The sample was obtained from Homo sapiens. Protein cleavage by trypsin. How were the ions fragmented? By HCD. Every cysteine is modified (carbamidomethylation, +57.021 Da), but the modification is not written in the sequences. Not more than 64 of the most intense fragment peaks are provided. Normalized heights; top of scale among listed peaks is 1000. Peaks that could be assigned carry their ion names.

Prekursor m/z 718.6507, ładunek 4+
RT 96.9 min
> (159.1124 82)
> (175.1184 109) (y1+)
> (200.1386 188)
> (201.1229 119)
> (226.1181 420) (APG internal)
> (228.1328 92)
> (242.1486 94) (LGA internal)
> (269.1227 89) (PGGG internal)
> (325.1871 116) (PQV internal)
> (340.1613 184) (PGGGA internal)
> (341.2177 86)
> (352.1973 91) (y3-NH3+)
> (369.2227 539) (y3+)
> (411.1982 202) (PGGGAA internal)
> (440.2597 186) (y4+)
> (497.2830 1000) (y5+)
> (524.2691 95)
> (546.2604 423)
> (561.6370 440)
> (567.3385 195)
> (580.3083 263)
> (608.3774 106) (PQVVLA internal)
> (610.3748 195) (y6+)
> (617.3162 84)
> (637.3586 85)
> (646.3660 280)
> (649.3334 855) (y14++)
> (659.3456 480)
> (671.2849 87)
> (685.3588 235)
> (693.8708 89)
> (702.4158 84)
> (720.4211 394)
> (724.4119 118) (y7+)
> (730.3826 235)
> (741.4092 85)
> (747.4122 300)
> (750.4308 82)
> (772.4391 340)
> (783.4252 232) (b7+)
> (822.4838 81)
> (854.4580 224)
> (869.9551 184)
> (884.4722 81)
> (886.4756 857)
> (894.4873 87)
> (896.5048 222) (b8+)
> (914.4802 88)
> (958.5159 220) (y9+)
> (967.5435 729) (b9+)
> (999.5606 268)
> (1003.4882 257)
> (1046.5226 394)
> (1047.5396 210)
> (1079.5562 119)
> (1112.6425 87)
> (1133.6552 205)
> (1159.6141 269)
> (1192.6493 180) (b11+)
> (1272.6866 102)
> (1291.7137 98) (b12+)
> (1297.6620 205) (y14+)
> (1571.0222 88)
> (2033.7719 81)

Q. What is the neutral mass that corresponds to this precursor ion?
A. It comes to 2870.574 Da, via (m/z − 1.00728) × 4.

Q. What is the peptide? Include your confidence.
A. {"LLAEQEVLAPQVVLAPGGGAAYNLGAPPR": "very high, 99%"}

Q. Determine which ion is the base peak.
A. The peak at m/z 497.2830 belongs to y5+, i.e. the last 5 residues (GAPPR), charge 1+.

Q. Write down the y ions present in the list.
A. y1, y3, y4, y5, y6, y7, y9 and y14.